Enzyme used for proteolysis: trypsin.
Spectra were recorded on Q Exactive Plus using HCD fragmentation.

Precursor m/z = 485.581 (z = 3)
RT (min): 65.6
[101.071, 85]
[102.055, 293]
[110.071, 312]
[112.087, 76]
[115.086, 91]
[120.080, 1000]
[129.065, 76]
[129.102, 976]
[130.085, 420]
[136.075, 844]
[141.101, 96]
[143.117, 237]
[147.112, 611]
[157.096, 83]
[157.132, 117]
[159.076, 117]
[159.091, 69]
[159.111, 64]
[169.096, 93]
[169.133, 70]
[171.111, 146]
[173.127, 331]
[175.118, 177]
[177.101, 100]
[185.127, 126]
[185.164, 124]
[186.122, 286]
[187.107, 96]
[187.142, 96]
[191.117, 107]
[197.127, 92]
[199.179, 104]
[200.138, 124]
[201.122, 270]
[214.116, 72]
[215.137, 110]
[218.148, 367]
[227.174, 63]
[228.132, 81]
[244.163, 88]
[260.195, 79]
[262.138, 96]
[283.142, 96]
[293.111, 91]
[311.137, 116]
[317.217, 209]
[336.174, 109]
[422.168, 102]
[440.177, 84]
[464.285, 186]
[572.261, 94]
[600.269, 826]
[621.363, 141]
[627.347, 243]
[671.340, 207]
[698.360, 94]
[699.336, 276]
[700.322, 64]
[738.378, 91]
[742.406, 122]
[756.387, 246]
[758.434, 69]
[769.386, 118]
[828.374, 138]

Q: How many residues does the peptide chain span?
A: The peptide is 13 residues long.

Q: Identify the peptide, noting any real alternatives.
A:
#1 N[Deamidated]AREAGVEYFVAK: 0.95

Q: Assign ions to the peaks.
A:
| m/z | ion |
|---|---|
| 101.07 | int. AG-CO |
| 102.06 | imm(E) |
| 112.09 | imm(R-NH3) |
| 120.08 | imm(F) |
| 129.07 | int. AG |
| 129.10 | y1-H2O |
| 130.09 | y1-NH3 |
| 136.08 | imm(Y) |
| 143.12 | int. VA-CO |
| 147.11 | y1 |
| 157.10 | int. GV |
| 159.08 | a2 |
| 159.11 | y3++ |
| 171.11 | int. VA |
| 200.14 | y2-H2O |
| 201.12 | y2-NH3 |
| 218.15 | y2 |
| 228.13 | int. AGV |
| 283.14 | int. YF-CO |
| 293.11 | int. EY |
| 311.14 | int. YF |
| 317.22 | y3 |
| 422.17 | int. EYF-H2O |
| 440.18 | int. EYF |
| 464.29 | y4 |
| 600.27 | b6 |
| 627.35 | y5 |
| 671.34 | a7 |
| 699.34 | b7 |
| 738.38 | y6-H2O |
| 756.39 | y6 |
| 828.37 | b8 |

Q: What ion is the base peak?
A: The peak at m/z 120.080 is assigned to imm(F), which represents the immonium ion of phenylalanine.

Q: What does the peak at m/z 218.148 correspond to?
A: m/z 218.148 is due to y2, that is, the last 2 residues (AK), charge 1+.